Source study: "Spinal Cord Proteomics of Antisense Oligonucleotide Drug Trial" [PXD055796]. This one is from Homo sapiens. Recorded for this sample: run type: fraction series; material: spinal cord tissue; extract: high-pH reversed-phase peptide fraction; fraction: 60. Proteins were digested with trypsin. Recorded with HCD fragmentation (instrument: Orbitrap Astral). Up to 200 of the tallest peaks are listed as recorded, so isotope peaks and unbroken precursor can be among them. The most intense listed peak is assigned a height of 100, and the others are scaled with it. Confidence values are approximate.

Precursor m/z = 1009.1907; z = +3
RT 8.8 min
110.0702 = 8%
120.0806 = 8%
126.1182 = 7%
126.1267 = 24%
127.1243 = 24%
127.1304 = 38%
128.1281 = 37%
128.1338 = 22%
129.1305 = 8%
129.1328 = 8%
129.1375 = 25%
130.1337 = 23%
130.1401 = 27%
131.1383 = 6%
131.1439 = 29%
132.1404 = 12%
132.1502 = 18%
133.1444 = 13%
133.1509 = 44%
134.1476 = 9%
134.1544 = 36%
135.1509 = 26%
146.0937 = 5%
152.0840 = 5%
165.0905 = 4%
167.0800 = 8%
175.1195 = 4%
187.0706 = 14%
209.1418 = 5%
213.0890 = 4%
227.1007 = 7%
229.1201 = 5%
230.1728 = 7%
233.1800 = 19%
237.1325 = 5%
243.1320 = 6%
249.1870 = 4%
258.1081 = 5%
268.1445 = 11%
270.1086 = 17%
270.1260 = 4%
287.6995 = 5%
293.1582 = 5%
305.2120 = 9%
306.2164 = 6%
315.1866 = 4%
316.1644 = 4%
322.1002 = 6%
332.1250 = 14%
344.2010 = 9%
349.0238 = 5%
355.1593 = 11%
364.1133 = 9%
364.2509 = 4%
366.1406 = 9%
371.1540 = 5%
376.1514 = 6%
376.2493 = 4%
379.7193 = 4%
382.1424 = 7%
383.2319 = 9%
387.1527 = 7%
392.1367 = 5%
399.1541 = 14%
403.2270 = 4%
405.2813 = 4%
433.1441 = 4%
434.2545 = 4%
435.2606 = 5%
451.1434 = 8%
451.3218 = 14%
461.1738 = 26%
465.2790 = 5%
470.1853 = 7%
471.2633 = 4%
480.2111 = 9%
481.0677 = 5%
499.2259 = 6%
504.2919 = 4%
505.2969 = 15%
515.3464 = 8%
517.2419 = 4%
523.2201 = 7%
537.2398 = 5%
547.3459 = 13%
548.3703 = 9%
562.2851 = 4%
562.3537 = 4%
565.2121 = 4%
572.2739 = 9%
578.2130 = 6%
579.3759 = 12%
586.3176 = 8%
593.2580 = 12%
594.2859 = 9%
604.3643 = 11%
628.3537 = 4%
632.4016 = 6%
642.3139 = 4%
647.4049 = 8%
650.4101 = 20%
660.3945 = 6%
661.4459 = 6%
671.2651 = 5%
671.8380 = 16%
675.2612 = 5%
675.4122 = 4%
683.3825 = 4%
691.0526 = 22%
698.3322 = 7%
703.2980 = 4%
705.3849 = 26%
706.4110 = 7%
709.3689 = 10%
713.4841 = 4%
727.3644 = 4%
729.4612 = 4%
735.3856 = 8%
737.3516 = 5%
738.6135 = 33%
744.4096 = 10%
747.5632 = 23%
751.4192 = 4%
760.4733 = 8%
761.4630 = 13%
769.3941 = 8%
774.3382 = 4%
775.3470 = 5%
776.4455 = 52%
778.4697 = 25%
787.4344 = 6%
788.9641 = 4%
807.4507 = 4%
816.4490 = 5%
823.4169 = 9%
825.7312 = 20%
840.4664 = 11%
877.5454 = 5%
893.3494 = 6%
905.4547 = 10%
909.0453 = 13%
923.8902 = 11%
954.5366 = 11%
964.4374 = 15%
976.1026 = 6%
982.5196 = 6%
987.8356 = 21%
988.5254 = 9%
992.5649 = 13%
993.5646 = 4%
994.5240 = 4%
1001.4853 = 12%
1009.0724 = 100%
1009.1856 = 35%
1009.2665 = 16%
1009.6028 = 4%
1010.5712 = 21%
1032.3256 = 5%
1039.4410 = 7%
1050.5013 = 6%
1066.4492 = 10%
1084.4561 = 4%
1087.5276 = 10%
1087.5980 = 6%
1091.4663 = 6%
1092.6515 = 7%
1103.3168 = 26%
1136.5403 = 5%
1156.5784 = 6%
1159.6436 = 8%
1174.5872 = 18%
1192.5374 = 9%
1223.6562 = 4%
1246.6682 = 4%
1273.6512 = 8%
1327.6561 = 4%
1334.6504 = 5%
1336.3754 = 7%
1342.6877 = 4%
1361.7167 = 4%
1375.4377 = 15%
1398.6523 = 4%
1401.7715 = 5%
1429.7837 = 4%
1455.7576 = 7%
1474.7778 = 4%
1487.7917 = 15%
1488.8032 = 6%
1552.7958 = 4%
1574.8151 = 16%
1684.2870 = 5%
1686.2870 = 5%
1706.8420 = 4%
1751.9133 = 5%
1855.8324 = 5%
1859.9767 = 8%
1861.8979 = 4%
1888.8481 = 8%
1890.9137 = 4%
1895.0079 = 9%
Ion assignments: 126.1182 reporter ion; 126.1267 reporter ion; 127.1243 reporter ion; 127.1304 reporter ion; 128.1281 reporter ion; 128.1338 reporter ion; 129.1305 reporter ion; 129.1328 reporter ion; 129.1375 reporter ion; 130.1337 reporter ion; 130.1401 reporter ion; 131.1383 reporter ion; 131.1439 reporter ion; 132.1404 reporter ion; 132.1502 reporter ion; 133.1444 reporter ion; 133.1509 reporter ion; 134.1476 reporter ion; 134.1544 reporter ion; 135.1509 reporter ion; 305.2120 whole tag; 376.2493 b1; 451.3218 y1; 505.2969 b2; 562.3537 y2-NH3; 579.3759 y2; 604.3643 b3; 632.4016 y3-H2O; 650.4101 y3; 776.4455 b5; 778.4697 y4; 877.5454 y5; 988.5254 b7; 992.5649 y6; 993.5646 y6 13C; 1156.5784 b9-H2O; 1174.5872 b9; 1273.6512 b10; 1342.6877 b11-H2O; 1455.7576 b12-H2O; 1487.7917 y11-CH4SO; 1488.8032 y11-CH4SO 13C; 1552.7958 b13-H2O; 1751.9133 y13
Peptide call: [TMTpro]-AEVTAPDGEVSLPSM[Oxidation]EVDVQAQK[TMTpro] isolated at M+1
Estimated probability: 0.80
Other candidates: [TMTpro]-AEVTAPDGEVSLP[Oxidation]SMEVDVQAQK[TMTpro] isolated at M+1 (0.15)
Too few site-determining ions to place the modification firmly.